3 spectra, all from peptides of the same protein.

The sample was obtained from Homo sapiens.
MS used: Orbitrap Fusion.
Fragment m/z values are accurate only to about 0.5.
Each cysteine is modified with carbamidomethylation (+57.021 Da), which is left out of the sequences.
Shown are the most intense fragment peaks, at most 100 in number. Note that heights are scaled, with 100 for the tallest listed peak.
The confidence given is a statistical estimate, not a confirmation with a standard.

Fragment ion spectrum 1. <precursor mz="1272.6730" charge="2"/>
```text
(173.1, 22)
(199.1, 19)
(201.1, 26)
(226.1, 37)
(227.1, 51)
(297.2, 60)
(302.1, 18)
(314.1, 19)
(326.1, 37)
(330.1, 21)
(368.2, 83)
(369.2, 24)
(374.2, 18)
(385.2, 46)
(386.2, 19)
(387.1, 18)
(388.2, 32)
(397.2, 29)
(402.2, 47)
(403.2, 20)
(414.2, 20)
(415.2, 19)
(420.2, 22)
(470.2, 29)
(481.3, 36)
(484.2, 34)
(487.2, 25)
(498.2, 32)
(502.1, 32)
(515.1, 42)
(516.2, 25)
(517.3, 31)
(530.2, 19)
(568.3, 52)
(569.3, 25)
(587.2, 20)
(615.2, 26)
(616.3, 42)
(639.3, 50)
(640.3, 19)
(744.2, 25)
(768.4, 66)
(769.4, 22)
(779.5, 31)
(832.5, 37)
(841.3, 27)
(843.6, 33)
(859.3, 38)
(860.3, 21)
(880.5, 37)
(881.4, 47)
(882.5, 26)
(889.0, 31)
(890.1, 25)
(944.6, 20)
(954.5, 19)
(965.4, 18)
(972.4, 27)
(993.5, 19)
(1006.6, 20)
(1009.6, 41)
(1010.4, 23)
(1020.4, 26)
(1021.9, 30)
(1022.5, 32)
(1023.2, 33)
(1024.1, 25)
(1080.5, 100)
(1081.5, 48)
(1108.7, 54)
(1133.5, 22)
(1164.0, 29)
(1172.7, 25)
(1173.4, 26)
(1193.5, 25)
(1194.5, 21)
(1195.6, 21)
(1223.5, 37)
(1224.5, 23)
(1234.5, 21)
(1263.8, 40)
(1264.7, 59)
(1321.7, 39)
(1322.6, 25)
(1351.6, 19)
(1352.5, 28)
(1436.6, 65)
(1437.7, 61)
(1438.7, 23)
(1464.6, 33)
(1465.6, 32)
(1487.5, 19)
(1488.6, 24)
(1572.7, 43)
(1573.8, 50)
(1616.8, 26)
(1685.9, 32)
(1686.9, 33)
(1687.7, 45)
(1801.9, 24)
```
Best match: SLEGDLEDLK(+8)DQIAQLEASLAAAK(+8) [firm]
Fragment ions: 173.1 -> a2 | 201.1 -> b2 | 226.1 -> y2 | 297.2 -> y3 | 302.1 -> a3 | 330.1 -> b3 | 368.2 -> y4 | 387.1 -> b4 | 481.3 -> y5 | 484.2 -> b5-H2O | 502.1 -> b5 | 568.3 -> y6 | 569.3 -> y6 isotope | 587.2 -> a6 | 615.2 -> b6 | 639.3 -> y7 | 640.3 -> y7 isotope | 744.2 -> b7 | 768.4 -> y8 | 769.4 -> y8 isotope | 832.5 -> b15(2+) | 841.3 -> b8-H2O | 843.6 -> y16(2+) | 859.3 -> b8 | 860.3 -> b8 isotope | 881.4 -> y9 | 882.5 -> y9 isotope | 889.0 -> b16(2+) | 954.5 -> b9-H2O | 972.4 -> b9 | 1009.6 -> y10 | 1010.4 -> y10 isotope | 1022.5 -> y19(2+) | 1080.5 -> y11 | 1081.5 -> y11 isotope | 1172.7 -> y22(2+) | 1193.5 -> y12 | 1194.5 -> y12 isotope | 1195.6 -> a11 | 1223.5 -> b11 | 1224.5 -> b11 isotope | 1263.8 -> p-H2O(2+) | 1321.7 -> y13 | 1322.6 -> y13 isotope | 1351.6 -> b12 | 1436.6 -> y14 | 1437.7 -> y14 isotope | 1464.6 -> b13 | 1465.6 -> b13 isotope | 1572.7 -> y15 | 1573.8 -> y15 isotope | 1685.9 -> y16 | 1686.9 -> y16 isotope

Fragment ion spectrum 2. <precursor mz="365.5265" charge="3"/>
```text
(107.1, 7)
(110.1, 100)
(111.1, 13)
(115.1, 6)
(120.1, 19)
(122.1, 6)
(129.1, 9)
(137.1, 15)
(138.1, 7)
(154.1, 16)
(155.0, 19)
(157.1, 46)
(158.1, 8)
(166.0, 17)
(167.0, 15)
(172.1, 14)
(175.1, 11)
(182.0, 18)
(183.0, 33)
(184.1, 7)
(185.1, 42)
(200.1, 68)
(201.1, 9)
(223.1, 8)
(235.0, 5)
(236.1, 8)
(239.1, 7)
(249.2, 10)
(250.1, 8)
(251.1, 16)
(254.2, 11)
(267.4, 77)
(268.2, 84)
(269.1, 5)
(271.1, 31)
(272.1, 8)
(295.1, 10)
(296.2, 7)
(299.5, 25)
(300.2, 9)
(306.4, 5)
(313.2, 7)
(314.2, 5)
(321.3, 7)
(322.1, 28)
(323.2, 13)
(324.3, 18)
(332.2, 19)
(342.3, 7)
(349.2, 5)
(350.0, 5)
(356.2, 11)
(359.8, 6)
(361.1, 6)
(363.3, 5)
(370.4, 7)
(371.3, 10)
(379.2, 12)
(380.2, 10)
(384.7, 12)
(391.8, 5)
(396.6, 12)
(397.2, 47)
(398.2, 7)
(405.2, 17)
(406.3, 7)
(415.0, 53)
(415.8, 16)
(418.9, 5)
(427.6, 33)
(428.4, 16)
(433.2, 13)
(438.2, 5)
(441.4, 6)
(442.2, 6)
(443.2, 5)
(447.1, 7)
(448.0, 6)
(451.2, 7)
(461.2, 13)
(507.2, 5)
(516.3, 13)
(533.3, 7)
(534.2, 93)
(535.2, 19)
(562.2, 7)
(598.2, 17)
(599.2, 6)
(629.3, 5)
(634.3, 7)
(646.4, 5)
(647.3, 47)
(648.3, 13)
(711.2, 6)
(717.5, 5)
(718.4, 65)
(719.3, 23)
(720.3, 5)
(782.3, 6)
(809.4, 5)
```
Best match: LAQALHEM(ox)R(+10) [firm]
Fragment ions: 110.1 -> Imm-H | 157.1 -> a2 | 185.1 -> y1 or b2 | 200.1 -> y4(3+) | 249.2 -> b5(2+) | 295.1 -> b3-H2O | 313.2 -> b3 | 332.2 -> y2 | 356.2 -> y5(2+) | 391.8 -> y6(2+) | 461.2 -> y3 | 598.2 -> y4 | 599.2 -> y4 isotope | 634.3 -> b6 | 711.2 -> y5 | 782.3 -> y6

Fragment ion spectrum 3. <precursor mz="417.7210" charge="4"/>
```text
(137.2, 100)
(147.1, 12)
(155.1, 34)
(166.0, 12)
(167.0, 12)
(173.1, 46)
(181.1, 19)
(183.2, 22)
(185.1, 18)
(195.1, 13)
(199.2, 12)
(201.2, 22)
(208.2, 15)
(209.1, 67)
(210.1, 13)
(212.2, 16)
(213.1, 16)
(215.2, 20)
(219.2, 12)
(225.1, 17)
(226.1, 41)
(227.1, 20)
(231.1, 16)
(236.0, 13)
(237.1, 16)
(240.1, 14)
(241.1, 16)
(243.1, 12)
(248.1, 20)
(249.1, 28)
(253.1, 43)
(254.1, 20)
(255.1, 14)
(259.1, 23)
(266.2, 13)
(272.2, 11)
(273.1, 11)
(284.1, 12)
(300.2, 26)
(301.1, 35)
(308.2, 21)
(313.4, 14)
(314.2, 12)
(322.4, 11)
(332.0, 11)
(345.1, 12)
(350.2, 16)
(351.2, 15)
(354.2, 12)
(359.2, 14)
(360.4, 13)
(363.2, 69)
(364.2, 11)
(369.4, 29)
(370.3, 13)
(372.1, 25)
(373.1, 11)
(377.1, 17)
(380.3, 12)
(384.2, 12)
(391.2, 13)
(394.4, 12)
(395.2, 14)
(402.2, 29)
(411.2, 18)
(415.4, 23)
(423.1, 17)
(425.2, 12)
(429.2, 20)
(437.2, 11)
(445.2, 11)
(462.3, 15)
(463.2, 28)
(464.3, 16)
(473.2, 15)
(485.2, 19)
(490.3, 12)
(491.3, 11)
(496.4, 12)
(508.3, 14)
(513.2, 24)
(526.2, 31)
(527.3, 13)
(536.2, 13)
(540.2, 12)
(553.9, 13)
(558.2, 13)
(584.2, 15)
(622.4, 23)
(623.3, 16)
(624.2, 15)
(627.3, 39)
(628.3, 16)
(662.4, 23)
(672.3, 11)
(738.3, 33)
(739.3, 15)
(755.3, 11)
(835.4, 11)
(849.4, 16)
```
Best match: LYK(+8)EELEQTYHAK(+8) [firm]
Fragment ions: 155.1 -> y1 | 208.2 -> y2-H2O | 209.1 -> y2-NH3 | 226.1 -> y2 | 249.1 -> a2 | 363.2 -> y3 | 364.2 -> y3 isotope | 395.2 -> b3-H2O | 526.2 -> y4 | 527.3 -> y4 isotope | 627.3 -> y5 | 755.3 -> y6

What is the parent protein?
Lamin-B1 (LMNB1, P20700).

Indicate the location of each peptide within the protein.
SLEGDLEDLKDQIAQLEASLAAAK (158-181), LAQALHEMR (242-250), LYKEELEQTYHAK (259-271).

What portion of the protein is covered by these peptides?
The peptides include 46 of the 586 residues of the protein (8%).